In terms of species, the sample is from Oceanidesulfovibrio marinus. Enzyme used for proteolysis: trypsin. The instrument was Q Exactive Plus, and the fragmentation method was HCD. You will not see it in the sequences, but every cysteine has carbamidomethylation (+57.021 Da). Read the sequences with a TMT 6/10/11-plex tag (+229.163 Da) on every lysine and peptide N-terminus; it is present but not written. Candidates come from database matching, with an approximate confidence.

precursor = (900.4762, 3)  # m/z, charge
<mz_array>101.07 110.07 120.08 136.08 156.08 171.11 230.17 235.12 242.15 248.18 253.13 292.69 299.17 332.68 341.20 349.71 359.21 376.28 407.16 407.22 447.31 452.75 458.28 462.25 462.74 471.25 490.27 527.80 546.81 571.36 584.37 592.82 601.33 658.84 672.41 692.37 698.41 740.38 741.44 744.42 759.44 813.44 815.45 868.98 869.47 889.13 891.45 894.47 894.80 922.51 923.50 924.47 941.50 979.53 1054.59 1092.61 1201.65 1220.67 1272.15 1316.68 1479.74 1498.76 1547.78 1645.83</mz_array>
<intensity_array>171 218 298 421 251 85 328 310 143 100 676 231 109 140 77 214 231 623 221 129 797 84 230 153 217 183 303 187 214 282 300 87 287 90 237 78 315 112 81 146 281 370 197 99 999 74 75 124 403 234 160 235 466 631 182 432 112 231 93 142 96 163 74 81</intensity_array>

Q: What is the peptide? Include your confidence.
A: EVLTSYGLQYDFIQDNHAK
Probability: 0.99

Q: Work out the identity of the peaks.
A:
101.07 → immonium Q
110.07 → immonium H
120.08 → immonium F
136.08 → immonium Y
171.11 → internal GL
230.17 → whole tag
242.15 → internal LQ
292.69 → y3++
299.17 → internal GLQ
341.20 → y4-NH3++
349.71 → y4++
359.21 → b1
376.28 → y1
407.16 → internal QYD
407.22 → y5++
447.31 → y2
458.28 → b2
462.25 → y6-H2O++
462.74 → y6-NH3++
471.25 → y6++
527.80 → y7++
571.36 → b3
584.37 → y3
592.82 → y8-NH3++
601.33 → y8++
658.84 → y9++
672.41 → b4
698.41 → y4
740.38 → y10++
741.44 → b5-H2O
759.44 → b5
813.44 → y5
894.47 → prec-H2O+++
894.80 → prec-NH3+++
922.51 → b6
924.47 → y6-NH3
941.50 → y6
979.53 → b7
1054.59 → y7
1092.61 → b8
1201.65 → y8
1220.67 → b9
1316.68 → y9
1479.74 → y10
1498.76 → b11
1645.83 → b12

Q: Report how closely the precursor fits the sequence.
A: Calc. m/z 900.4742, error +2.2 ppm.

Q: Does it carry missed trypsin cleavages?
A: No site was missed.

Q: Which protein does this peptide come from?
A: dTDP-4-dehydrorhamnose 3,5-epimerase (rfbC, A0A6P1ZQ69), residues 33 to 51.

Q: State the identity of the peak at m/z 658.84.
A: The ion observed at m/z 658.84 is y9++. It represents the last 9 residues (DFIQDNHAK), charge 2+.